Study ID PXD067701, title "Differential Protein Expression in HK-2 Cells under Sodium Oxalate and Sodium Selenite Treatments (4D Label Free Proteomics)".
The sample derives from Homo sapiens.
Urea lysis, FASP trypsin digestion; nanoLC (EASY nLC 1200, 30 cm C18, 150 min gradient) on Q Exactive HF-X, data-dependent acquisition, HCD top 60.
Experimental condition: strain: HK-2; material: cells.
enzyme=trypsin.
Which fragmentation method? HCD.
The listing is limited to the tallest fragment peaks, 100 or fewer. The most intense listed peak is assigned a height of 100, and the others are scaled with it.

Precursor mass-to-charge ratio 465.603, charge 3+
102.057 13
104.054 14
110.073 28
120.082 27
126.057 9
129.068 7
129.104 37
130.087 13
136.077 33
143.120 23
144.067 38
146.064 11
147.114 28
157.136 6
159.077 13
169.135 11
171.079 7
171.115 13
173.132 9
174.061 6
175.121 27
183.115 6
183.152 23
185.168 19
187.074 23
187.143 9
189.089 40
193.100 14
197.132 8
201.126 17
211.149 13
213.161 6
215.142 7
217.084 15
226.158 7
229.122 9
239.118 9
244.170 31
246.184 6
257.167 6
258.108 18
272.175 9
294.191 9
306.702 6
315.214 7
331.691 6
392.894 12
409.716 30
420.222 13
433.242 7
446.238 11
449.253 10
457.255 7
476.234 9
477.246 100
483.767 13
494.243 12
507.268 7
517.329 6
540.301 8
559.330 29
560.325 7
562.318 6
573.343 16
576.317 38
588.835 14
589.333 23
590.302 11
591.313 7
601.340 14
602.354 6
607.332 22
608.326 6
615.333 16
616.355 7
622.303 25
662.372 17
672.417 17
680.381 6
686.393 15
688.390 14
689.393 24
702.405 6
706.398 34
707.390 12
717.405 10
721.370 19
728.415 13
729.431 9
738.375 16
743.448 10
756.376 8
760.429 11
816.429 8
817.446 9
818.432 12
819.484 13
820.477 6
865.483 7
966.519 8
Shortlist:
1. QIHDLVLVGGSTR [50%]
2. QIHDIVLVGGSTR [50%]
These differ only by I and L, which have the same mass.
Interpreted peaks for the first candidate:
  477.25 y5
  576.32 y6
  706.40 b6
  110.07 immonium H
  175.12 y1
  689.39 y7
  607.33 b5
  688.39 b6-18
  420.22 y4
  819.48 b7
  494.24 b4
  590.30 b5-17
  476.23 b4-18
  560.33 b11^2